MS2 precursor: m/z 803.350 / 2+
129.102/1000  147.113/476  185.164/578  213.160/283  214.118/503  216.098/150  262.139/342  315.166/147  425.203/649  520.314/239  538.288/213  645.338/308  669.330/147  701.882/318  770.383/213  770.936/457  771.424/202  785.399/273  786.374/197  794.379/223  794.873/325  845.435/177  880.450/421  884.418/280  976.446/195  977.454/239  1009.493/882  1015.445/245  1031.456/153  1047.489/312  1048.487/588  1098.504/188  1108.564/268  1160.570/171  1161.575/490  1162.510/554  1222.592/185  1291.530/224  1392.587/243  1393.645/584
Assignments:
129.10	y1-H2O
147.11	y1
214.12	b2
262.14	y2
315.17	b3
425.20	y3
538.29	y4
669.33	y5
770.38	y6
884.42	y7
1031.46	y8
1162.51	y9
1291.53	y10
1392.59	y11
Peptide matches:
1. VNTEMM[+15.9949]NTMIYDK (likely)
2. VNTEM[+15.9949]MNTMIYDK (long shot)

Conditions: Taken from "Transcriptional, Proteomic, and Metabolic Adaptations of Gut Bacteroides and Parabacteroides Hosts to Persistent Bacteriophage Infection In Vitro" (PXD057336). The proteins were cleaved with trypsin. For these measurements the instrument was Orbitrap Exploris 480 and fragmentation was done by HCD.